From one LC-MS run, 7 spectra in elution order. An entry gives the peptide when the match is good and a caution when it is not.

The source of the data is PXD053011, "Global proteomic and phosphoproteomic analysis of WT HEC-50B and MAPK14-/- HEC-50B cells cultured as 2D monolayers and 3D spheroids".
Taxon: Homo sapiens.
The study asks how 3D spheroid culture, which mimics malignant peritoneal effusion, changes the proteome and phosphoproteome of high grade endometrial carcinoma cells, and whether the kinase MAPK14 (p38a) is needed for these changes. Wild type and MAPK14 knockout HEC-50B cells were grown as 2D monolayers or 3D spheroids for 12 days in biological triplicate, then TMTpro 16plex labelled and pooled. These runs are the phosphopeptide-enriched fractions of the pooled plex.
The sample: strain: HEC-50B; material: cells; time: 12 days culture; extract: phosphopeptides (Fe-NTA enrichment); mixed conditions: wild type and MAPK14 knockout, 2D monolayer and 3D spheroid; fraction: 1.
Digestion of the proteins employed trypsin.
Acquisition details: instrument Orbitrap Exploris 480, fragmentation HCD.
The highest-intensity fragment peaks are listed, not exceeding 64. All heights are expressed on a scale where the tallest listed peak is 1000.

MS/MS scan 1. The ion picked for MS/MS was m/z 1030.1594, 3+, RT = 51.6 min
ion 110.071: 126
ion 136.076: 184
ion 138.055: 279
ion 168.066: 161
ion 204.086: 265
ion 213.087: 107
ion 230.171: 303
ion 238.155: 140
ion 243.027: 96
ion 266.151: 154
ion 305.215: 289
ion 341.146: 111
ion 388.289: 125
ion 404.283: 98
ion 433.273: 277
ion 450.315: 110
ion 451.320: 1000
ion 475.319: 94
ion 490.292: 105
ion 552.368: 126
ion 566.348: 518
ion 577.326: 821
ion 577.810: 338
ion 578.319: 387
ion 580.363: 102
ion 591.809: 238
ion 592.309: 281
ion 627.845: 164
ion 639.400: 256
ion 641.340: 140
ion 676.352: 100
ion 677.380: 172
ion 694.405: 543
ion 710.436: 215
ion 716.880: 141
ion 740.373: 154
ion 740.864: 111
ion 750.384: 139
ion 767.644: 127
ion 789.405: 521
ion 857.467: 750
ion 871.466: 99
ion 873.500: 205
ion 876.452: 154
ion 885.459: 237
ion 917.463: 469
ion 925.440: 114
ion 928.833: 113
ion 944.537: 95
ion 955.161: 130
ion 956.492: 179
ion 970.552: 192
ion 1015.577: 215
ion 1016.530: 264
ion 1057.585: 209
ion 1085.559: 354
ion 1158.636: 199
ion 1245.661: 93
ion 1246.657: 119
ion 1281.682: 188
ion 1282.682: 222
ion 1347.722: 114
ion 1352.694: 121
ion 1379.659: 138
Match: [TMTpro]-QGSPDQVS[Phospho]PVSEM[Oxidation]TSTSLYQDK[TMTpro] - 99%
Calculated monoisotopic mass: 3087.4605 Da | Error: -1.3 ppm | Matched intensity: 54%
Peak labels: [(136.08, "imm(Y)"), (213.09, "int PD"), (305.22, "intact tag"), (341.15, "int PDQ"), (433.27, "b1"), (451.32, "y1"), (490.29, "b2"), (566.35, "y2"), (577.33, "b3"), (677.38, "y3-NH3"), (694.41, "y3"), (789.41, "b5"), (857.47, "y4"), (917.46, "b6"), (970.55, "y5"), (1016.53, "b7"), (1057.59, "y6"), (1085.56, "b8-H3PO4"), (1158.64, "y7"), (1245.66, "y8"), (1246.66, "y8 isotope"), (1281.68, "b10-H3PO4"), (1282.68, "b10-H3PO4 isotope"), (1379.66, "b10")]

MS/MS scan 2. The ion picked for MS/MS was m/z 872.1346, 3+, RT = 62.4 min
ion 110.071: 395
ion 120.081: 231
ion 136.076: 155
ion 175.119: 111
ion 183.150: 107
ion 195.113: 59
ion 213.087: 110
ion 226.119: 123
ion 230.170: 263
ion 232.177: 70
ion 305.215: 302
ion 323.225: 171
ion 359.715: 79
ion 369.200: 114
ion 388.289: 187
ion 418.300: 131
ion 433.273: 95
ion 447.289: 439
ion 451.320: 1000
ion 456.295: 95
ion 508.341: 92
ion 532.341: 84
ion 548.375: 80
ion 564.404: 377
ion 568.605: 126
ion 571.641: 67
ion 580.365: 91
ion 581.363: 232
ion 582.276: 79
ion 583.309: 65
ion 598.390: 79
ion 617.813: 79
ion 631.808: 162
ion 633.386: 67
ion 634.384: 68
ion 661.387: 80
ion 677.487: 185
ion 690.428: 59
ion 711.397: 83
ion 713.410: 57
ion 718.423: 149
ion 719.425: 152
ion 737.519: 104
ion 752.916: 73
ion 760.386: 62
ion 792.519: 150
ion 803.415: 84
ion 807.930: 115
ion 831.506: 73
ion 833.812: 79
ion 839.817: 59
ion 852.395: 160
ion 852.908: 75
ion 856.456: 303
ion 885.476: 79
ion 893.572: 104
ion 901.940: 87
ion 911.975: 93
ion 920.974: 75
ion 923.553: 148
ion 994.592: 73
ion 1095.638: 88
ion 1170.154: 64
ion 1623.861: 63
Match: [TMTpro]-K[TMTpro]SS[Phospho]PQSTDTAMDLLK[TMTpro] - 90%
Calculated monoisotopic mass: 2613.3907 Da | Error: -3.3 ppm | Matched intensity: 35%
Peak labels: [(305.22, "intact tag"), (447.29, "b3-H3PO4 2+"), (451.32, "y1"), (564.40, "y2"), (677.49, "y3"), (711.40, "b8-H3PO4 2+"), (737.52, "b1"), (760.39, "b8 2+"), (792.52, "y4"), (893.57, "b3-H3PO4"), (923.55, "y5"), (994.59, "y6"), (1095.64, "y7"), (1623.86, "y12")]

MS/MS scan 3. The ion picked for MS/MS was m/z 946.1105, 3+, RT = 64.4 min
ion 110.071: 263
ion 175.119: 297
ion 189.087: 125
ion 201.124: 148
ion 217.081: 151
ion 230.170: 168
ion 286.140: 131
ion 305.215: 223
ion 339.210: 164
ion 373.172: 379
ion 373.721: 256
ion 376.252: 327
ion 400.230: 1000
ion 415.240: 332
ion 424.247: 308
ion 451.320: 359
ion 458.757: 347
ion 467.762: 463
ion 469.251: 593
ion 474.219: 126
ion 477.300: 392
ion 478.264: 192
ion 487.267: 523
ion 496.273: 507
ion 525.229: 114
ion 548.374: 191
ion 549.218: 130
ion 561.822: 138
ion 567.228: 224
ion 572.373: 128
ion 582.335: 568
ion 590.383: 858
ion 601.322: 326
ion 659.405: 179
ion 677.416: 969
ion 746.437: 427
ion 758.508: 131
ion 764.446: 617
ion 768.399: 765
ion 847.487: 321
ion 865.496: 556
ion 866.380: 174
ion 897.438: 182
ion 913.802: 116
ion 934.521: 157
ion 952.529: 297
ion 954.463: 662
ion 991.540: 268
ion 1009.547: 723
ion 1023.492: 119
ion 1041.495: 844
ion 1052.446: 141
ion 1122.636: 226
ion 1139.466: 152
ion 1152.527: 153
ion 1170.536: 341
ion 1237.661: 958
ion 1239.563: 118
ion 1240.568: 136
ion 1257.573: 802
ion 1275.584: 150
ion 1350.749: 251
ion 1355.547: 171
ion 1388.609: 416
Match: [TMTpro]-ATLSSTSGLDLMSESGEGEIS[Phospho]PQR - 99%
Calculated monoisotopic mass: 2835.3170 Da | Error: -2.6 ppm | Matched intensity: 74%
Peak labels: [(175.12, "y1"), (189.09, "int ST"), (201.12, "int LS"), (217.08, "int SE"), (286.14, "int GLD"), (305.22, "intact tag"), (373.17, "int SGLD"), (376.25, "b1"), (400.23, "y3"), (469.25, "y4-H3PO4"), (477.30, "b2"), (549.22, "y4-H2O"), (567.23, "y4"), (572.37, "b3-H2O"), (582.34, "y5-H3PO4"), (590.38, "b3"), (659.41, "b4-H2O"), (677.42, "b4"), (746.44, "b5-H2O"), (764.45, "b5"), (768.40, "y7-H3PO4"), (847.49, "b6-H2O"), (865.50, "b6"), (866.38, "y7"), (897.44, "y8-H3PO4"), (934.52, "b7-H2O"), (952.53, "b7"), (954.46, "y9-H3PO4"), (991.54, "b8-H2O"), (1009.55, "b8"), (1041.50, "y10-H3PO4"), (1052.45, "y9"), (1122.64, "b9"), (1139.47, "y10"), (1170.54, "y11-H3PO4"), (1237.66, "b10"), (1257.57, "y12-H3PO4"), (1350.75, "b11"), (1355.55, "y12"), (1388.61, "y13-H3PO4")]

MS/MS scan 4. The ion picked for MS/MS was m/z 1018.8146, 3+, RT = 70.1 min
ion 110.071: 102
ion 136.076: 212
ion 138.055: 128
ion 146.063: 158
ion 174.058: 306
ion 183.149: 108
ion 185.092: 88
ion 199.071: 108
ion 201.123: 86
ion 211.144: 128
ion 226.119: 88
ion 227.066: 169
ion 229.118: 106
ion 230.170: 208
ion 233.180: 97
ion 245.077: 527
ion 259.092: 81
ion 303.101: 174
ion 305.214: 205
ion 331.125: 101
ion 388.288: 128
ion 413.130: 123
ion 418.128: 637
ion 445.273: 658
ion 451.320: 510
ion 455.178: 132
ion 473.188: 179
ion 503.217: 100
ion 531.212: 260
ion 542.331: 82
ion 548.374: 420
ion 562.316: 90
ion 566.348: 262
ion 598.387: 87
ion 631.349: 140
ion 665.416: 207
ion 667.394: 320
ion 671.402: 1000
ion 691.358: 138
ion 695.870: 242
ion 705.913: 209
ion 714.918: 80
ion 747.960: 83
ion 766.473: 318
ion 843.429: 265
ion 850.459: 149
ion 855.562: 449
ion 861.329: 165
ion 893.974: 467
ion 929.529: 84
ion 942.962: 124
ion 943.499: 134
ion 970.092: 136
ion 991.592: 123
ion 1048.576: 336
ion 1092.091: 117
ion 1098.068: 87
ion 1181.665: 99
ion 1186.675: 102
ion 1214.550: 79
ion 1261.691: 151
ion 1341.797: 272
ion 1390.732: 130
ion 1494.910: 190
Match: [Acetyl]-MEDLDQSPLVSSSDS[Phospho]PPRPQPAFK[TMTpro] - 40%; [Acetyl]-MEDLDQSPLVSS[Phospho]SDSPPRPQPAFK[TMTpro] - 30%; [Acetyl]-MEDLDQSPLVSSS[Phospho]DSPPRPQPAFK[TMTpro] - 20%
These differ only in where the modification sits.
Peak labels (first sequence): [(146.06, "a1"), (174.06, "b1"), (183.15, "int PL-CO"), (185.09, "int SP"), (201.12, "int DL-CO"), (211.14, "int PL"), (226.12, "int PQ"), (227.07, "int ED-H2O"), (229.12, "int DL"), (245.08, "int ED"), (303.10, "b2"), (305.21, "intact tag"), (331.13, "int DQS"), (418.13, "b3"), (451.32, "y1"), (473.19, "int EDLD"), (503.22, "a4"), (531.21, "b4"), (598.39, "y2"), (671.40, "y9 2+"), (705.91, "y10-H3PO4 2+"), (766.47, "y4"), (850.46, "y13-H3PO4 2+"), (861.33, "b7"), (893.97, "y14-H3PO4 2+"), (942.96, "y14 2+"), (943.50, "y15-H3PO4 2+"), (991.59, "y6"), (1048.58, "y17-H3PO4 2+"), (1092.09, "y18-H3PO4 2+"), (1341.80, "y9")]

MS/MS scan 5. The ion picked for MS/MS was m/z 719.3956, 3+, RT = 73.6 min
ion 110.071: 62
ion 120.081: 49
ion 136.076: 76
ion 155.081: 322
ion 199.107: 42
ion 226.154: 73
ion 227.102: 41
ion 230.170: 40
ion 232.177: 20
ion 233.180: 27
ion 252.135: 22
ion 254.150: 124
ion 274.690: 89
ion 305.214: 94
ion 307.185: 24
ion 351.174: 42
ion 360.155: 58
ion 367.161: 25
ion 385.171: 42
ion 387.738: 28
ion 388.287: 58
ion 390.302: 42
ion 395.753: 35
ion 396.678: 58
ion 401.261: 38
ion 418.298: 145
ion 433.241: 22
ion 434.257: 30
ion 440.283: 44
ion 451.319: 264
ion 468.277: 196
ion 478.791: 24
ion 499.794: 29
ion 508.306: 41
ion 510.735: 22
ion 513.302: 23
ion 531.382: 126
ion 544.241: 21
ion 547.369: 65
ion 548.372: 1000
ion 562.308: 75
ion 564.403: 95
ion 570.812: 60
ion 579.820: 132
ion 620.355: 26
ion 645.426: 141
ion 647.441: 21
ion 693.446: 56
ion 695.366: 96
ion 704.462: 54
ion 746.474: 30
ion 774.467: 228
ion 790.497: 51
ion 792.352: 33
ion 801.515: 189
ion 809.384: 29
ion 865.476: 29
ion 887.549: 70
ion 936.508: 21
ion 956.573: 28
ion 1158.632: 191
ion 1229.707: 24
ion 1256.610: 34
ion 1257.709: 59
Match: [TMTpro]-ILNELS[Phospho]SDVPGVPK[TMTpro] - 75%; [TMTpro]-ILNELSS[Phospho]DVPGVPK[TMTpro] - 15%
These differ only in where the modification sits.
Peak labels (first sequence): [(155.08, "int PG"), (254.15, "int VPG"), (274.69, "y2 2+"), (305.21, "intact tag"), (390.30, "a1"), (401.26, "y5 2+"), (418.30, "b1"), (451.32, "y1"), (499.79, "y7-NH3 2+"), (508.31, "y7 2+"), (531.38, "b2"), (548.37, "y2"), (645.43, "b3"), (647.44, "y3"), (704.46, "y4"), (746.47, "a4"), (774.47, "b4"), (801.52, "y5"), (887.55, "b5"), (956.57, "b6-H3PO4"), (1158.63, "b8-H3PO4"), (1256.61, "b8"), (1257.71, "b9-H3PO4")]

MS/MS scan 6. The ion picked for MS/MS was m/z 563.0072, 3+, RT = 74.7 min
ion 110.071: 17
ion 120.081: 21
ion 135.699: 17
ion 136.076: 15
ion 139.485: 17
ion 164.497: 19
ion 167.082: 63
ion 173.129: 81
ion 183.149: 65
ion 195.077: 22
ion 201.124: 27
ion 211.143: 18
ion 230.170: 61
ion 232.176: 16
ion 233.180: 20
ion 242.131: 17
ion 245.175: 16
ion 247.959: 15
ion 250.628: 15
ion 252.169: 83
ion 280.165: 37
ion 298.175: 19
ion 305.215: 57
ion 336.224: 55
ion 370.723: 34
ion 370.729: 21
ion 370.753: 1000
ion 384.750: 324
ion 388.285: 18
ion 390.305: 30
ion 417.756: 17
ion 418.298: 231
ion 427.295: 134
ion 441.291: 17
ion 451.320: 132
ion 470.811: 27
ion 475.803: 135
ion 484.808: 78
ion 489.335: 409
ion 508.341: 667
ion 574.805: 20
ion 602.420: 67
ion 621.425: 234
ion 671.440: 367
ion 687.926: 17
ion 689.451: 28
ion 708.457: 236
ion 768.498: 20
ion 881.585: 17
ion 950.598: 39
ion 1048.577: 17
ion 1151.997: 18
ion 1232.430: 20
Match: [TMTpro]-LALS[Phospho]PLSLGK[TMTpro] - 99%
Calculated monoisotopic mass: 1685.9978 Da | Error: +1.2 ppm | Matched intensity: 53%
Peak labels: [(173.13, "int LS-CO"), (183.15, "int PL-CO"), (201.12, "int LS"), (211.14, "int PL"), (280.17, "int PLS-H2O"), (298.18, "int PLS"), (305.22, "intact tag"), (390.31, "a1"), (418.30, "b1"), (451.32, "y1"), (489.34, "b2"), (508.34, "y2"), (602.42, "b3"), (621.43, "y3"), (671.44, "b4-H3PO4"), (708.46, "y4"), (768.50, "b5-H3PO4"), (881.59, "b6-H3PO4"), (1048.58, "b7-H2O")]

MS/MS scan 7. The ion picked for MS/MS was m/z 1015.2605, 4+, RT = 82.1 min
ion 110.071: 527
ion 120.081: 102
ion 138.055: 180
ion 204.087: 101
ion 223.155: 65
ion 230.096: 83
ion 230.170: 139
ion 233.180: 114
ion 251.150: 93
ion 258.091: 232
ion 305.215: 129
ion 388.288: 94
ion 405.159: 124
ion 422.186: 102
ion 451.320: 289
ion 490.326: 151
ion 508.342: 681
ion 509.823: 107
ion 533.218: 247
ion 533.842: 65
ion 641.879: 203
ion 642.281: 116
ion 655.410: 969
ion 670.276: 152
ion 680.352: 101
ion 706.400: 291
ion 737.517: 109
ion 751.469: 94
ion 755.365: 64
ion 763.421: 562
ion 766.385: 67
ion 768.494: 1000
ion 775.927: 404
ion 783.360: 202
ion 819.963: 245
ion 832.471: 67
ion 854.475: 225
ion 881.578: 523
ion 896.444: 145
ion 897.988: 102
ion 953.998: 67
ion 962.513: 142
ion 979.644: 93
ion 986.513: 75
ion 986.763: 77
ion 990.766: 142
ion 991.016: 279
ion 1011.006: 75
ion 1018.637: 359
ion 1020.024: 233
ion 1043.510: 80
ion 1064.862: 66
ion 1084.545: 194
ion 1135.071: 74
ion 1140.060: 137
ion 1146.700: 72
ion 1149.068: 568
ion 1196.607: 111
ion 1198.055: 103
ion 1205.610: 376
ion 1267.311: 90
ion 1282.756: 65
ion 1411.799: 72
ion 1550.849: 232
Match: [TMTpro]-K[TMTpro]LESSEENLS[Phospho]SEDEELPC[Carbamidomethyl]FQHLLFGK[TMTpro] - 75%; [TMTpro]-K[TMTpro]LESSEENLSS[Phospho]EDEELPC[Carbamidomethyl]FQHLLFGK[TMTpro] - 20%
These differ only in where the modification sits.
Peak labels (first sequence): [(110.07, "imm(H)"), (120.08, "imm(F)"), (223.16, "int HL-CO"), (230.10, "int PC[Carbamidomethyl]-CO"), (251.15, "int HL"), (258.09, "int PC[Carbamidomethyl]"), (305.22, "intact tag"), (405.16, "int PC[Carbamidomethyl]F"), (451.32, "y1"), (490.33, "b3 2+"), (508.34, "y2"), (509.82, "y6 2+"), (533.22, "int PC[Carbamidomethyl]FQ"), (533.84, "b4 2+"), (641.88, "b6 2+"), (655.41, "y3"), (670.28, "int PC[Carbamidomethyl]FQH"), (706.40, "b7 2+"), (737.52, "b1"), (751.47, "y4-NH3"), (763.42, "b8 2+"), (768.49, "y4"), (775.93, "y10 2+"), (783.36, "int PC[Carbamidomethyl]FQHL"), (819.96, "b9 2+"), (832.47, "y11 2+"), (854.48, "b10-H3PO4 2+"), (881.58, "y5"), (897.99, "b11-H3PO4 2+"), (962.51, "b12-H3PO4 2+"), (979.64, "b3"), (990.77, "p-H3PO4 4+"), (991.02, "p-H3PO4 4+ isotope"), (1011.01, "p-NH3 4+"), (1018.64, "y6"), (1020.02, "b13-H3PO4 2+"), (1084.55, "b14-H3PO4 2+"), (1146.70, "y7"), (1149.07, "b15-H3PO4 2+"), (1198.06, "b15 2+"), (1205.61, "b16-H3PO4 2+"), (1282.76, "b6"), (1411.80, "b7"), (1550.85, "y10")]